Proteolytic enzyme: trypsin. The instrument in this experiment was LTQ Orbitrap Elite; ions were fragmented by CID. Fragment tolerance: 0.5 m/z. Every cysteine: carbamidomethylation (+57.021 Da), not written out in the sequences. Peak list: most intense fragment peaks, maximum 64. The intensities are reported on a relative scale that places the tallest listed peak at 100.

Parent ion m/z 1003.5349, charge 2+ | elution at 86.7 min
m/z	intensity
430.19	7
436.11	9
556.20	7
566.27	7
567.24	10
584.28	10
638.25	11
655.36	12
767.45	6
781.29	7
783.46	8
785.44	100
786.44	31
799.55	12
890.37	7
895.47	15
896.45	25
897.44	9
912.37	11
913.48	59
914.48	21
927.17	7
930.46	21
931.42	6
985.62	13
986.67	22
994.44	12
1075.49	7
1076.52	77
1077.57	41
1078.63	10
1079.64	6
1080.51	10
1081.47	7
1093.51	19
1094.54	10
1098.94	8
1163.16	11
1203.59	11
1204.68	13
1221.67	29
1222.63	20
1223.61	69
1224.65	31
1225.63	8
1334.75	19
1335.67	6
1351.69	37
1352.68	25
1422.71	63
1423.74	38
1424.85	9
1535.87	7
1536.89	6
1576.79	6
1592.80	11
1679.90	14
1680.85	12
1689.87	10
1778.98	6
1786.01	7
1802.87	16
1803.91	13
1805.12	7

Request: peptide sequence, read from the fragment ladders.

Precursor (2+) at m/z 1003.5349: neutral mass 2005.055 Da.

y series, read from the C-terminus, beginning at water plus a proton (19.018):
y 430.19: +411.17 = residues not identified by this step
y 785.44: +355.25 = residues not identified by this step
y 913.48: +128.04 = K/Q
y 1076.52: +163.04 = Y
y 1223.61: +147.09 = F
y 1351.69: +128.08 = K/Q
y 1422.71: +71.02 = A
y 1535.87: +113.16 = L/I
y 1592.80: +56.93 = G
y 1679.90: +87.10 = S
y 1778.98: +99.08 = V
From the last y ion up to MH+: 227.08 = a mass that would fit A + R, or K/Q + V, or L/I + N

The b-ion series, read from the N-terminus, with a start of 1.007 (one proton):
b 584.28: +583.27 = residues not identified by this step
b 655.36: +71.08 = A
b 783.46: +128.10 = K/Q
b 930.46: +147.00 = F
b 1093.51: +163.05 = Y
b 1221.67: +128.16 = K/Q
b 1576.79: +355.12 = residues not identified by this step
b 1689.87: +113.08 = L/I
b 1802.87: +113.00 = L/I
(MH+ - H2O) less the final b ion: 185.18 = a mass that would fit A + N, or G + K/Q

Putting the steps together: [227.08]VSGLA(K/Q)FY(K/Q)[355.12]LL[185.18]. This is not a full sequence. L stands for leucine or isoleucine, which have the same mass.

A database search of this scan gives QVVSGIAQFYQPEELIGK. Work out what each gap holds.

The gap of 227.08 is QV, calculated 227.127.
The gap of 355.12 is PEE, calculated 355.138.
The gap of 185.18 is GK, calculated 185.116.
Its calculated mass is 2005.052 Da, and the precursor gives 2005.055.

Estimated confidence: confident, 99%
Explained peaks:
785.44: y7
1076.52: y9
1223.61: y10
1422.71: y12
913.48: y8
1077.57: y9 M+1
1423.74: y12 M+1
1351.69: y11
786.44: y7 M+1
1224.65: y10 M+1
1221.67: b11
896.45: y8-NH3
1352.68: y11 M+1
930.46: b9
914.48: y8 M+1
1222.63: b11 M+1
1334.75: y11-NH3
1093.51: b10
1802.87: b16
895.47: y8-H2O
1679.90: y15
1803.91: b16 M+1
1204.68: b11-NH3
994.44: precursor-H2O^2+
1680.85: y15 M+1
655.36: b7
638.25: b7-NH3
1203.59: b11-H2O
1592.80: y14
584.28: b6
1094.54: b10 M+1
567.24: b6-NH3
1689.87: b15
897.44: y8-NH3 M+1
783.46: b8
1786.01: b16-NH3
430.19: y4
1075.49: b10-H2O
556.20: a6
1535.87: y13
566.27: b6-H2O
1778.98: y16
1576.79: b14
1335.67: y11-NH3 M+1
1536.89: y13 M+1
767.45: y7-H2O
931.42: b9 M+1